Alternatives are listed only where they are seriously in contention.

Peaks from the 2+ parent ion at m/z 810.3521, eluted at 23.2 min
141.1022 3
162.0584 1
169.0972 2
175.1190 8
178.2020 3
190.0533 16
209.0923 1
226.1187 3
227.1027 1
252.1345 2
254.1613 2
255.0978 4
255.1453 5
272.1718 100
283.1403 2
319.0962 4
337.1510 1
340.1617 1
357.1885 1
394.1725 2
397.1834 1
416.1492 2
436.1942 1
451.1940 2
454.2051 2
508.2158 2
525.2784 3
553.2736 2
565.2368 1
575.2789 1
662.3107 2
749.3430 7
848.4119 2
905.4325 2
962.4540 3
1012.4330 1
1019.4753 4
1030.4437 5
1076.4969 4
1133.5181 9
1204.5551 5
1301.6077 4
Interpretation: (+42.01)-M(+15.99)EPAGGGGGVSSSTDPR
Probability: 99%
Mods: acetylation on the N-terminus and oxidation on M1
Molecular formula: C63H102N20O28S
Calculated monoisotopic mass: 1618.6893 Da
Error: +0.2 ppm
Share of listed intensity explained: 87%
Bond coverage: 14 of 16
From protein: F-box only protein 22 (Fbxo22, Q78JE5)
Protein positions: 1-17
Neutral mass: 1618.690 Da
Assigned peaks: 272.1718 [y2], 190.0533 [b1], 1133.5181 [y13], 175.1190 [y1], 749.3430 [y7], 1204.5551 [y14], 255.1453 [y2-NH3], 1301.6077 [y15], 319.0962 [b2], 1076.4969 [y12], 1019.4753 [y11], 255.0978 [b2-CH4SO], 962.4540 [y10], 226.1187 [internal-PAG], 141.1022 [internal-PA-CO], 169.0972 [internal-PA], 662.3107 [y6], 905.4325 [y9], 254.1613 [y2-H2O], 283.1403 [internal-PAGG], 416.1492 [b3], 848.4119 [y8], 340.1617 [internal-PAGGG], 575.2789 [y5], 227.1027 [internal-EP], 209.0923 [internal-EP-H2O], 162.0584 [a1], 397.1834 [internal-PAGGGG]

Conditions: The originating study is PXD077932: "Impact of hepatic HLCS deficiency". Sample source (organism): Mus musculus. Sample conditions: run type: fraction series; material: liver; genotype: Hlcs floxed; time: 24 h fasted; tmt mix: eGFP-injected control and iCre-injected Hlcs liver knockout; fraction: 15. Protease used: trypsin. MS/MS on Orbitrap Fusion Lumos, fragmentation by HCD.